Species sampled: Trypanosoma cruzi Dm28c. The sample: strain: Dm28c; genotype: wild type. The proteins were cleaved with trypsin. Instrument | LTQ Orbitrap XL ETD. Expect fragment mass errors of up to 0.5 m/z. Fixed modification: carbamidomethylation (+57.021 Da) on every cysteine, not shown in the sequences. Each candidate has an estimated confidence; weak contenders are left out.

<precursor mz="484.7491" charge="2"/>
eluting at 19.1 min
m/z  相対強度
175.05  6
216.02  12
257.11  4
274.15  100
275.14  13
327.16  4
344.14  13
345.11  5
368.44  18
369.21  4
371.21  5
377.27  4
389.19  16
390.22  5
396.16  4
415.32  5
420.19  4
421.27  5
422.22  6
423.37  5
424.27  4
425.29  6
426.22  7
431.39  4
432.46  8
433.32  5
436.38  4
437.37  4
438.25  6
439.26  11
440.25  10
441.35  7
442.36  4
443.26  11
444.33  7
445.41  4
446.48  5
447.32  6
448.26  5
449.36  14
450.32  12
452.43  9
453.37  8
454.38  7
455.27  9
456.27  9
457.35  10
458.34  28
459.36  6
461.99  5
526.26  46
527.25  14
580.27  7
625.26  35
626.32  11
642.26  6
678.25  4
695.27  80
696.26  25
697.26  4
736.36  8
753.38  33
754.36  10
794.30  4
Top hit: SQQVHDVR, probability 99%
Modified residues: none; Calculated mass: 967.4835 Da; Cleavages seen: 6 of 7; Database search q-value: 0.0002
What each peak is: 175.05 = y1, 274.15 = y2, 389.19 = y3, 526.26 = y4, 625.26 = y5, 753.38 = y6, 216.02 = b2, 344.14 = b3, 443.26 = b4, 580.27 = b5, 695.27 = b6, 794.30 = b7, 257.11 = y2-17, 371.21 = y3-18, 736.36 = y6-17, 327.16 = b3-17, 425.29 = b4-18, 426.22 = b4-17, 678.25 = b6-17, 390.22 = y3 iso1, 527.25 = y4 iso1, 626.32 = y5 iso1, 696.26 = b6 iso1, 754.36 = y6 iso1